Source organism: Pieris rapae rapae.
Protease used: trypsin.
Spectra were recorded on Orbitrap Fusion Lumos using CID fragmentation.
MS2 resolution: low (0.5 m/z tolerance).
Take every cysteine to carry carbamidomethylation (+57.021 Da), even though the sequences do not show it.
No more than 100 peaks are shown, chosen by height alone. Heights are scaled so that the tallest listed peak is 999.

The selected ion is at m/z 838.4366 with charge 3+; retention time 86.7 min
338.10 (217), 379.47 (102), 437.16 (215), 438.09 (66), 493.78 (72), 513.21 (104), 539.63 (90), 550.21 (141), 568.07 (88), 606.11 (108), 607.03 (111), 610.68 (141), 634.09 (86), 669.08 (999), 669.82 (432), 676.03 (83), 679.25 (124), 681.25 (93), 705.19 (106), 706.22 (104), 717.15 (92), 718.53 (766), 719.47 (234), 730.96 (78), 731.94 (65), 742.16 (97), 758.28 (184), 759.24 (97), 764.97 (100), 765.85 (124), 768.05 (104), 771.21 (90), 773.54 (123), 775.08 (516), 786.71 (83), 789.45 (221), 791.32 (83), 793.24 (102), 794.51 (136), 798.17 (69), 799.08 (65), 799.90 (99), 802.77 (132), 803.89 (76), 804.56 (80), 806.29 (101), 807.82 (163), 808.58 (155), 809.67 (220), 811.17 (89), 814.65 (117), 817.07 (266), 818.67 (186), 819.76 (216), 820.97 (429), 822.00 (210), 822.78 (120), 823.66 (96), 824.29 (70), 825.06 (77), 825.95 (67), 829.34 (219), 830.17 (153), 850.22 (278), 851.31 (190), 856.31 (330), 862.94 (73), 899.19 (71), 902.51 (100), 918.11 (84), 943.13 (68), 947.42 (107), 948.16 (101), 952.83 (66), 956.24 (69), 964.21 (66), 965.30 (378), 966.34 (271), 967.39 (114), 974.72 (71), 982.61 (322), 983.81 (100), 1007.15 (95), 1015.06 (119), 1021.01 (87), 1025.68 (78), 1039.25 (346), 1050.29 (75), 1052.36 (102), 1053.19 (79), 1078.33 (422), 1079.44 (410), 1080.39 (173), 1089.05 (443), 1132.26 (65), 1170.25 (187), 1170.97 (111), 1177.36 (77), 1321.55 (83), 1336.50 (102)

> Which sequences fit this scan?
AAASALQDQPVVNAVIDGNEIVYR - 0.99

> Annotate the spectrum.
669.08 b14++
718.53 b15++
775.08 b16++
1089.05 b22++
1078.33 y9+
965.30 y8+
1039.25 b21++
856.31 b9+
982.61 b20++
850.22 y7+
966.34 y8+ iso1
829.34 y15++
338.10 y2+
437.16 y3+
851.31 y7+ iso1
1170.25 b23++
550.21 y4+
679.25 y5+
1015.06 y18++
1336.50 b14+
793.24 y6+
1052.36 b11+
539.63 y9++
918.11 b19++
1053.19 b11+ iso1
438.09 y3+ iso1

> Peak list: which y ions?
y2, y3, y4, y5, y6, y7, y8, y9, y15 and y18.

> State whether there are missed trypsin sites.
Zero missed sites.

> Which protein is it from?
Dihydrolipoyllysine-residue succinyltransferase component of 2-oxoglutarate dehydrogenase complex, mitochondrial (PIBRA_LOCUS10720, A0A9P0TW41, Pieris brassicae), residues 304 to 327; number of other genes with the same peptide: 1.

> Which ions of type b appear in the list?
b9, b11, b14, b15, b16, b19, b20, b21, b22 and b23.